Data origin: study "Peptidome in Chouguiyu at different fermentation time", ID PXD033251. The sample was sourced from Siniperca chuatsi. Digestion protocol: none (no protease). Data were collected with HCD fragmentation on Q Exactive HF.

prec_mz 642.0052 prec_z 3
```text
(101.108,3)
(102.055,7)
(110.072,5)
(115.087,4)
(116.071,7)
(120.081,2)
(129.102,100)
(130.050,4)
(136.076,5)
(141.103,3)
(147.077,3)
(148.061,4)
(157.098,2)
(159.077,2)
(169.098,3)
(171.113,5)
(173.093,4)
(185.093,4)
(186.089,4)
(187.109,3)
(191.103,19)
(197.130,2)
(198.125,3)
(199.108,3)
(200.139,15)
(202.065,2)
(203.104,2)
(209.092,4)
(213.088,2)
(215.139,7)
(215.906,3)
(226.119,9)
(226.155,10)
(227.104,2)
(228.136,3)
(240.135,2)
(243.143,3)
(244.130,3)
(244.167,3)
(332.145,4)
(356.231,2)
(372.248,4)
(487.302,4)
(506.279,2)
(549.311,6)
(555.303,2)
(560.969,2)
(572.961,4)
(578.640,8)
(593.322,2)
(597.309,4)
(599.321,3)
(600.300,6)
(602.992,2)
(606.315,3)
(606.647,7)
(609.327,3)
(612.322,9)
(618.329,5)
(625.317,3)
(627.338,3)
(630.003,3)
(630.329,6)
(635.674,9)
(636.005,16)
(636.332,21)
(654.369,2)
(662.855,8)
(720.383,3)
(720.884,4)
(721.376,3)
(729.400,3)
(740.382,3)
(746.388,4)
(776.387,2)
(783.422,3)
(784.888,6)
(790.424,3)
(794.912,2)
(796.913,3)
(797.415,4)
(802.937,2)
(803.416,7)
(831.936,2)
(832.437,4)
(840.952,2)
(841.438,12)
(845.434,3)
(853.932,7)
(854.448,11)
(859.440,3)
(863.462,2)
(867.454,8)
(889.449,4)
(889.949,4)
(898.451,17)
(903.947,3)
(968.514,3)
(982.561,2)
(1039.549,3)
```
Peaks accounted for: 191.103 y2, 854.448 y7, 662.855 y11^2, 720.383 y12^2, 784.888 y13^2, 841.438 y14^2, 898.451 y15^2, 243.143 b2, 356.231 b3, 600.300 b5, 729.400 b12^2, 802.937 b13^2, 867.454 b14^2, 173.093 y2-H2O, 776.387 y13-NH3^2, 832.437 y14-H2O^2, 889.449 y15-H2O^2, 889.949 y15-NH3^2, 226.119 b2-NH3, 720.884 b12-NH3^2, 101.108 a1, 636.005 prec-H2O^3, 636.332 prec-NH3^3, 102.055 Imm-E, 120.081 Imm-F
Candidates, best first: {"KNIEDKADRKKMFETA": "99%"}
Modified residues: none
Calculated mass: 1922.9884 Da
Matched intensity: 32%
Bonds covered: 9 of 15
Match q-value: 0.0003
From protein: Troponin I (B9VJM2)
Protein positions: 156-171
Observed mass: 1922.994 Da
Stretches of unproven order: K6-R9, K10-M12, T15-A16